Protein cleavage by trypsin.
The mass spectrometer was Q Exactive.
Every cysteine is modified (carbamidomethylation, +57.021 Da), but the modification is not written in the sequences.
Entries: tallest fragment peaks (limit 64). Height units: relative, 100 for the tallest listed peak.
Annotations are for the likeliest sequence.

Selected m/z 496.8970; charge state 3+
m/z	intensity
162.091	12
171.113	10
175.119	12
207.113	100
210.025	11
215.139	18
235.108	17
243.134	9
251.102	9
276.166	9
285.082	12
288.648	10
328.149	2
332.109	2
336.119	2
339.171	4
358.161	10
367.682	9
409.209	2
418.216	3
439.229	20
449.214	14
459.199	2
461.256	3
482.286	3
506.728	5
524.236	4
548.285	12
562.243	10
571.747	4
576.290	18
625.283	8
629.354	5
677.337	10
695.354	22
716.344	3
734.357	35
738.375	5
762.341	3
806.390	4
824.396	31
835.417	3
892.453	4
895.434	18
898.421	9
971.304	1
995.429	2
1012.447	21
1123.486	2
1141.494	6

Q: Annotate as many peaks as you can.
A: 175.119 y1 +R, 276.166 y2 +T, 439.229 y3 +Y, 576.290 y4 +H, 288.648 y4++, 677.337 y5 +T, 339.171 y5++, 734.357 y6 +G, 367.682 y6++, 449.214 y7++ +Y, 1012.447 y8 +D, 506.728 y8++, 1141.494 y9 +E, 235.108 b2 +SF, 716.344 y6-H2O, 995.429 y8-NH3, 1123.486 y9-H2O, 562.243 y9-H2O++, 207.113 a2, 215.139 internal-LE-CO, 243.134 internal-LE, 336.119 internal-DYG, 358.161 internal-LED, 459.199 internal-YGTH

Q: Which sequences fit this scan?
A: SFLEDYGTHYTR, 99%

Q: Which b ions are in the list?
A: b2.